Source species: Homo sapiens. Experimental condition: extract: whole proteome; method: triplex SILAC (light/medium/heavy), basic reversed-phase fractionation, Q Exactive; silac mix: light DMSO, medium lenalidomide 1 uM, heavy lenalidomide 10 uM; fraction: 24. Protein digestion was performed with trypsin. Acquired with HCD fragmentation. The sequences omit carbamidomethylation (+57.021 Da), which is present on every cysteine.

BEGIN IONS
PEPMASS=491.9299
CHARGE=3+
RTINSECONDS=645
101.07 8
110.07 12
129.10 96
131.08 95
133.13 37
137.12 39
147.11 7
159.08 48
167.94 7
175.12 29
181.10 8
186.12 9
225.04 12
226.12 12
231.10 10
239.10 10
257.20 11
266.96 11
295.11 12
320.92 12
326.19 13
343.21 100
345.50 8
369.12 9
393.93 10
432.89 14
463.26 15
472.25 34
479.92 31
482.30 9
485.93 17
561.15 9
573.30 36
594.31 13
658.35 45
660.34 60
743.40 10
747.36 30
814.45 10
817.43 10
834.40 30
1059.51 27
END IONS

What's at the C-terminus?
Residue: arginine (R).

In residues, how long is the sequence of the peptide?
The peptide has 14 residues.

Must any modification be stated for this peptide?
No, there is none to report.

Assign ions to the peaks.
y1 +R at 175.12; y3 +PA at 343.21; y4 +E at 472.25; y5 +T at 573.30; y6 +S at 660.34; y7 +S at 747.36; y8 +S at 834.40; y10 +PQ at 1059.51; y11^2+ +K at 594.31; y12^2+ +K at 658.35; b2 +SA at 159.08; b8 at 814.45; y3-NH3 at 326.19; a2 at 131.08; precursor-H2O^3+ at 485.93; int(PQ) at 226.12; int(TE) at 231.10; int(KK) at 257.20; immonium Q at 101.07

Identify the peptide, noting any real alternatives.
SAKKPQSSSTEPAR 0.99

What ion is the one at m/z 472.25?
m/z 472.25 corresponds to y4, i.e. the last 4 residues (EPAR), charge 1+.

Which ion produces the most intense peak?
Assignment for m/z 343.21: y3, i.e. the last 3 residues (PAR), charge 1+.